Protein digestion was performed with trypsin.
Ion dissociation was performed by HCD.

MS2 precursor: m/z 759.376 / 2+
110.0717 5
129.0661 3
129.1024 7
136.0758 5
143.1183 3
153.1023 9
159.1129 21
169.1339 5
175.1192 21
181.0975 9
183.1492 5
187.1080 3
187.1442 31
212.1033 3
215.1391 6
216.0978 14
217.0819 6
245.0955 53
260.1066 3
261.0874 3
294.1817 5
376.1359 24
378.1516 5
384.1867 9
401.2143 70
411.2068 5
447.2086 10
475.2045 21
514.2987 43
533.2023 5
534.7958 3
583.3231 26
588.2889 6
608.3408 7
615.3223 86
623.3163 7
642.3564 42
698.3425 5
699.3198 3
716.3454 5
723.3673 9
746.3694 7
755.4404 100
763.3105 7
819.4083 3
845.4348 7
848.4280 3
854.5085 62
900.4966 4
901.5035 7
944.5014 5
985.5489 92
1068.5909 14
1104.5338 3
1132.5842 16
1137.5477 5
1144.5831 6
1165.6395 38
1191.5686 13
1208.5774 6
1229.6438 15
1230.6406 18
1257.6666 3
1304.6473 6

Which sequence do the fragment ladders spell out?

A neutral mass of 1516.737 Da follows from the precursor at m/z 759.376 with charge 2+.

y series, read from the C-terminus, starting from water plus a proton (19.018):
y1 175.1192: +156.1014 = R
y3 401.2143: +226.0951 = perhaps E + P (order unknown)
y4 514.2987: +113.0844 = L/I
y5 642.3564: +128.0577 = Q
y6 755.4404: +113.0840 = L/I
y7 854.5085: +99.0681 = V
y8 985.5489: +131.0404 = M
y9 1132.5842: +147.0353 = M(+15.99)
y10 1229.6438: +97.0596 = P
The gap from the last y ion to the whole peptide (MH+) is 288.10, which corresponds to perhaps C(+57.02) + Q (order unknown)

Reading the b ions from the N-terminus, with a proton (1.007) as the start:
b? 533.2023: +532.1950 = a stretch that the mass alone does not identify
b? 763.3105: +230.1082 = perhaps E + T, or M + V (order unknown)

These singly charged ions give only part of the sequence: <gap 288.10>PM(+15.99)MVLQL<gap 226.0951>R. Mass does not tell L from I, so L stands for either.

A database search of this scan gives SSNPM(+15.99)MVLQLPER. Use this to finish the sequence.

288.10 = SSN (calculated 288.107)
226.0951 = PE (calculated 226.095)
Total: 1516.738 Da calculated, 1516.737 Da from the precursor.

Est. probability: 0.99
What each peak is:
mz,ion
175.12,y1
212.10,internal NP
245.10,internal PM(+15.99)
376.14,internal PM(+15.99)M
378.15,internal M(+15.99)MV
384.19,y3-NH3
401.21,y3
475.20,internal PM(+15.99)MV
514.30,y4
533.20,b5
583.32,y10-CH4SO++
588.29,internal PM(+15.99)MVL
615.32,y10++
642.36,y5
716.35,internal PM(+15.99)MVLQ
755.44,y6
763.31,b7
854.51,y7
985.55,y8
1068.59,y9-CH4SO
1132.58,y9
1165.64,y10-CH4SO
1229.64,y10
1230.64,y10 isotope